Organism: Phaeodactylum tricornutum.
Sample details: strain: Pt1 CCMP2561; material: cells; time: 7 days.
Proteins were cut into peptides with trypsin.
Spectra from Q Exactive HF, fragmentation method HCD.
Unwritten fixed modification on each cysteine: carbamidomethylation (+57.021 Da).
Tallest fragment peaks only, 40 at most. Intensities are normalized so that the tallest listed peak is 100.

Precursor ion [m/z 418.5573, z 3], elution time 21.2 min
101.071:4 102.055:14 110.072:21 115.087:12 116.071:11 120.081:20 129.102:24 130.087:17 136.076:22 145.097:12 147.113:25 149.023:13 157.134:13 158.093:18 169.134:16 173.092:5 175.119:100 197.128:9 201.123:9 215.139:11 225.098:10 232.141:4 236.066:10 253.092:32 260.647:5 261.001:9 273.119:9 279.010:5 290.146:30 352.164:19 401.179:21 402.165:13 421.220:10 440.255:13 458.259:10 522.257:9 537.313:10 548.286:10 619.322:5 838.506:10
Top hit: VDHPVALEM[Oxidation]VK
Confidence: 99%
Calculated monoisotopic mass: 1252.6486 Da | Precursor error: +1.2 ppm | Share of listed intensity explained: 26% | Backbone bonds with an ion: 5 of 10 | Protein match: NADP-dependent oxidoreductase domain-containing protein (PHATRDRAFT_43140, B7FQS2) | Measured neutral mass: 1252.650 Da | Stretches of unproven order: V1-H3, P4-V5, E8-V10
Peak identities:
m/z 102.055: immonium E
m/z 110.072: immonium H
m/z 129.102: y1-H2O
m/z 130.087: y1-NH3
m/z 147.113: y1
m/z 352.164: b3
m/z 458.259: y4-CH4SO
m/z 522.257: y4
m/z 548.286: b5
m/z 619.322: b6
m/z 838.506: y8-CH4SO